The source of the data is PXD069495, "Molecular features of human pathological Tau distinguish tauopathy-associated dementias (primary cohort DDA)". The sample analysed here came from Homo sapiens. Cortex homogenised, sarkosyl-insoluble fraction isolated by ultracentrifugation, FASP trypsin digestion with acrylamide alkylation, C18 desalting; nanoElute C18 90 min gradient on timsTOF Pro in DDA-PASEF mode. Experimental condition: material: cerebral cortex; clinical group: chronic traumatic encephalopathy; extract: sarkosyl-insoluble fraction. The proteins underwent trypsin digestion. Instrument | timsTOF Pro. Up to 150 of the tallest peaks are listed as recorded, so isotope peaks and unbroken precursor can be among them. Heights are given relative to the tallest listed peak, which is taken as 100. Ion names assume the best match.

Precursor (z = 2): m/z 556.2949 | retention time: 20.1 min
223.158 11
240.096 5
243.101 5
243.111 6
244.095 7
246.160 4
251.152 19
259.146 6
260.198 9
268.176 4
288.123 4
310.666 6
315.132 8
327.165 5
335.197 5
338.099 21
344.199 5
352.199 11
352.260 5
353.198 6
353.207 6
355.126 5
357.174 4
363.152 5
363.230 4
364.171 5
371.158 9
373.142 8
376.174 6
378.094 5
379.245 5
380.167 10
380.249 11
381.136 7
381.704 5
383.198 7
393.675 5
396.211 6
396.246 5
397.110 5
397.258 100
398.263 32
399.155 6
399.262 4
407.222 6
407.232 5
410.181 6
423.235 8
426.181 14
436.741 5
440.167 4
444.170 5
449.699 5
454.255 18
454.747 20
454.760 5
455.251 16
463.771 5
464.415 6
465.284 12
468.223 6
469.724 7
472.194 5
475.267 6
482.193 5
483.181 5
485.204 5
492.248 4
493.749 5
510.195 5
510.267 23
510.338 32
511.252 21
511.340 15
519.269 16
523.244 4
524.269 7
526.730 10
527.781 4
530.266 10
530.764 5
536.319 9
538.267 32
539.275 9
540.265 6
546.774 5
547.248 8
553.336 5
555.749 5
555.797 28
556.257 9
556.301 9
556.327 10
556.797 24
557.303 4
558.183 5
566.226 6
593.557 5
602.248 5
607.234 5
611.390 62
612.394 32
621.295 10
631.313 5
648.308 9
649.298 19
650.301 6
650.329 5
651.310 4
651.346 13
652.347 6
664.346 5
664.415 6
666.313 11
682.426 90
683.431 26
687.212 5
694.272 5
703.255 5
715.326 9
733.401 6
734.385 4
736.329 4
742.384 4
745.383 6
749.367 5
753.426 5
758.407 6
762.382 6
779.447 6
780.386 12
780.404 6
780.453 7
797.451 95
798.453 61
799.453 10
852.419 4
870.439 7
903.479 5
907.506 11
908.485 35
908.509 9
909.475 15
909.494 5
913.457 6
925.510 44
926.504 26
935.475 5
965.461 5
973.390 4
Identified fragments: 260.198 y2 +LK, 397.258 y3 +H, 510.338 y4 +I, 611.390 y5 +T, 682.426 y6 +A, 797.451 y7 +D, 925.510 y8 +Q, 527.781 y9(2+) +E, 315.132 b3 +GEQ, 602.248 b6 +DAT, 715.326 b7 +I, 965.461 b9 +HL, 379.245 y3-H2O, 664.415 y6-H2O, 779.447 y7-H2O, 907.506 y8-H2O, 908.485 y8-NH3, 454.255 y8-H2O(2+), 454.747 y8-NH3(2+), 519.269 y9-NH3(2+), 483.181 b5-H2O, 223.158 internal IH-CO, 244.095 internal QD, 251.152 internal IH, 352.199 internal TIH, 423.235 internal ATIH, 444.170 internal EQDA, 465.284 internal TIHL, 353.198 internal TIH isotope, 398.263 y3 isotope, 454.760 y8-H2O(2+) isotope, 455.251 y8-NH3(2+) isotope, 511.340 y4 isotope, 612.394 y5 isotope, 683.431 y6 isotope, 798.453 y7 isotope, 799.453 y7 2nd isotope, 908.509 y8-H2O isotope, 909.494 y8-NH3 isotope
Proposed peptides:
  GEQDATIHLK (prob. 99%)
Modified residues: none | Chemical formula: C47H78N14O17 | Calculated monoisotopic mass: 1110.5669 Da | Bond coverage: 9 of 9 | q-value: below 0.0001 | From protein: Neural cell adhesion molecule 1 (NCAM1, P13591) | Measured neutral mass: 1110.575 Da